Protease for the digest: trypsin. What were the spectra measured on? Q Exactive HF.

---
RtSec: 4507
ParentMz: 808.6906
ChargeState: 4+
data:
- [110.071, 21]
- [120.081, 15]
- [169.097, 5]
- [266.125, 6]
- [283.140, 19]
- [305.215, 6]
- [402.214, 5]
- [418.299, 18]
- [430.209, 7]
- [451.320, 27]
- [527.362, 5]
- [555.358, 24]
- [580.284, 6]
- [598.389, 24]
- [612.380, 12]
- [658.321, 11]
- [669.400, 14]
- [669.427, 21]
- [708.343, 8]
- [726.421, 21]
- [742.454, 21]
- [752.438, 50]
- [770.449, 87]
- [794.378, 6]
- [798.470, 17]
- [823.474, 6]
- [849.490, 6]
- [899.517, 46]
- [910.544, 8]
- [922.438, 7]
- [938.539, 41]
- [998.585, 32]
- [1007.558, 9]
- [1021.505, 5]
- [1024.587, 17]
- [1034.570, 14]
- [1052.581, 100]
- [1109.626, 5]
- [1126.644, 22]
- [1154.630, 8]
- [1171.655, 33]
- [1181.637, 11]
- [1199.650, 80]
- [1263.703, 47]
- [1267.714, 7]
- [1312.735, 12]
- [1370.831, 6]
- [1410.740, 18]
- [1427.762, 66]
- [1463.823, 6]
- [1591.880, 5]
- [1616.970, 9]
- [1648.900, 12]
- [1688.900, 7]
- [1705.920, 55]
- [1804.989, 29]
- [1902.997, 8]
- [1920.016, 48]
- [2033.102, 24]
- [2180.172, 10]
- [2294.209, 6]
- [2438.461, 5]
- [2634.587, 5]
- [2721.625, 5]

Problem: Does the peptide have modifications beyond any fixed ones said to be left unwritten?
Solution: Yes. On the peptide: a TMTpro tag on the N-terminus and a TMTpro tag on K26.

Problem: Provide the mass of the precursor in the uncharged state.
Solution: Using (m/z − 1.00728) × 4, the mass is 3230.733 Da.

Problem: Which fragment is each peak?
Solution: 451.320 y1 +K(+304.21), 598.389 y2 +F, 669.427 y3 +A, 798.470 y4 +E, 899.517 y5 +T, 998.585 y6 +V, 1126.644 y7 +Q, 1263.703 y8 +H, 1463.823 y10 +TV, 1591.880 y12 +GA, 1648.900 y13 +G, 1705.920 y14 +G, 1804.989 y15 +V, 1920.016 y16 +D, 2033.102 y17 +L, 2180.172 y18 +F, 2294.209 y19 +N, 418.299 b1 +(+304.21)-L, 555.358 b2 +H, 612.380 b3 +G, 669.400 b4 +G, 770.449 b5 +T, 938.539 b7 +PA, 1052.581 b8 +N, 1199.650 b9 +F, 1312.735 b10 +L, 1427.762 b11 +D, 1109.626 y7-NH3, 1688.900 y14-NH3, 1902.997 y16-NH3, 752.438 b5-H2O, 849.490 b6-H2O, 1034.570 b8-H2O, 1181.637 b9-H2O, 1410.740 b11-NH3, 527.362 a2, 742.454 a5, 910.544 a7, 1024.587 a8, 1171.655 a9, 169.097 internal-PA, 266.125 internal-HQ, 283.140 internal-PAN, 430.209 internal-PANF, 658.321 internal-PANFLD, 110.071 imm. H, 120.081 imm. F, 305.215 tag ion

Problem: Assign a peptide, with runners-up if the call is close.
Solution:
1) (+304.21)-LHGGTPANFLDVGGGATVHQVTEAFK(+304.21) (99%)

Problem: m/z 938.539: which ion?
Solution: Identity of m/z 938.539: b7 - the first 7 residues (LHGGTPA), charge 1+.